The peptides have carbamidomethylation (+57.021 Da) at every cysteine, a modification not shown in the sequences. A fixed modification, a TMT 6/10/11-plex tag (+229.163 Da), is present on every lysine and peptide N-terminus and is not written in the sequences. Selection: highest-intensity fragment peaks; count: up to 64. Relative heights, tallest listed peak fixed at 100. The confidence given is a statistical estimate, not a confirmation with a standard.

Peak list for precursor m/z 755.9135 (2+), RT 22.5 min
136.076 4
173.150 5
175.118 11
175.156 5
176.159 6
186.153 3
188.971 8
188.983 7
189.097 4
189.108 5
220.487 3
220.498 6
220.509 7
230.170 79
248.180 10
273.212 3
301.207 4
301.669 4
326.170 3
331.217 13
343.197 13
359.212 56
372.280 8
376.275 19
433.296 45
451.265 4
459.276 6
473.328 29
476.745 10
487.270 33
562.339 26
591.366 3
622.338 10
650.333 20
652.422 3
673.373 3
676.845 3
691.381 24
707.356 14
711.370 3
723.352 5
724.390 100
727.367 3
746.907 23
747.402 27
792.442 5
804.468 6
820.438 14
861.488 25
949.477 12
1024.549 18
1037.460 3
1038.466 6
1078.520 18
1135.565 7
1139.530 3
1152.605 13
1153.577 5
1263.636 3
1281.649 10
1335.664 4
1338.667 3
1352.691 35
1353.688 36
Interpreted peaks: y1 376.28; y2 433.30; y3 562.34; y4 691.38; y5 804.47; y6 861.49; y7 1024.55; y8 1152.61; b1 359.21; b2 487.27; b3 650.33; b4 707.36; b5 820.44; b6 949.48; b7 1078.52; y4-H2O 673.37; a1 331.22; a2 459.28; a3 622.34; a5 792.44; prec-H2O²⁺ 746.91; prec-NH3²⁺ 747.40; immonium Y 136.08; intact tag 230.17
Sequence: EQYGIEEGK (99%)
Formula: C61[13C]8H109N13[15N]2O22
Monoisotopic mass: 1509.8081 Da
Explained intensity: 57%
Bonds covered: 8 of 8
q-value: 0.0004
Neutral mass: 1509.812 Da

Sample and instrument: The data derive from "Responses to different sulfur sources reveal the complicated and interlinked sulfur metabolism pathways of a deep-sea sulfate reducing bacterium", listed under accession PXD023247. The sample analysed here came from Oceanidesulfovibrio marinus. Conditions of this sample: run type: fraction series; strain: CS1; material: cells. The digesting enzyme was trypsin. The instrument was Q Exactive Plus, and the fragmentation method was HCD.